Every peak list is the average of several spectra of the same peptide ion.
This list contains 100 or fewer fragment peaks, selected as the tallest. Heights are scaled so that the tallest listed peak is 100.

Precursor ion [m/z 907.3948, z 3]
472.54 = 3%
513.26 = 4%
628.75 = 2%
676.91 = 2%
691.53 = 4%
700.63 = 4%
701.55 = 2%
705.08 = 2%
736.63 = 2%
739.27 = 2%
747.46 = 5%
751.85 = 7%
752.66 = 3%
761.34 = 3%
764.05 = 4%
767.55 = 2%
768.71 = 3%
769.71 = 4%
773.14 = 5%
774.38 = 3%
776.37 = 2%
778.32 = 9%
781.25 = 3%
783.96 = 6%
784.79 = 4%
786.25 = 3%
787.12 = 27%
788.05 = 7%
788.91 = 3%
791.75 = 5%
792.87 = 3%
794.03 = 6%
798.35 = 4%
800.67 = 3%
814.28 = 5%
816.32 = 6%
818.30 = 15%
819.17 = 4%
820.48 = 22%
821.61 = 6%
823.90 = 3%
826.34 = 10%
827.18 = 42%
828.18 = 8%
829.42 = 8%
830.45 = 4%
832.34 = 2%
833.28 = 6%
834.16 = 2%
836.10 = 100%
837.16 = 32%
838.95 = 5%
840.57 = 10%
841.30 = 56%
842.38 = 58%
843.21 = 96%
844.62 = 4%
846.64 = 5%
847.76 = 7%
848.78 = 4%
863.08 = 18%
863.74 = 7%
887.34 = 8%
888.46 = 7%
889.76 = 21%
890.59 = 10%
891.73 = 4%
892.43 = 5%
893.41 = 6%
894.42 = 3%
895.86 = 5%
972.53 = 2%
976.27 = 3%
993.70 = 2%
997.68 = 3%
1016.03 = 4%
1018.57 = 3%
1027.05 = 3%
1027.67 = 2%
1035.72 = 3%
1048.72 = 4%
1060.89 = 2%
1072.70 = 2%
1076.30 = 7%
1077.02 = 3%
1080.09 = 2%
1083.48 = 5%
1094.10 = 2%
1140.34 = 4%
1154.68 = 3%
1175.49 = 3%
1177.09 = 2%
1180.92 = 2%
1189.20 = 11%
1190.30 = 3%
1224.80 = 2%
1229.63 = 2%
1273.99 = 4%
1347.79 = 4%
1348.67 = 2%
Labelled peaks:
767.55  b6
836.10  b15(2+)
1154.68  b9
1189.20  b22-98(2+)
Interpretation: (+28.03)-RSK(+28.03)PIEEEETGSGSQS(+79.97)GGES(+79.97)PEAK(+28.03)
Confidence in the match: very low, 25%
Competing matches: (+28.03)-RSK(+28.03)PIEEEETGS(+79.97)GSQSGGES(+79.97)PEAK(+28.03) - very low, 25%; (+28.03)-RSK(+28.03)PIEEEETGSGS(+79.97)QSGGES(+79.97)PEAK(+28.03) - very low, 20%; (+28.03)-RSK(+28.03)PIEEEETGS(+79.97)GSQS(+79.97)GGESPEAK(+28.03) - very low, 5%

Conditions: Biological source: Arabidopsis thaliana. Which fragmentation method? CID. Fragments were measured at unit resolution, so match them within 0.5 m/z.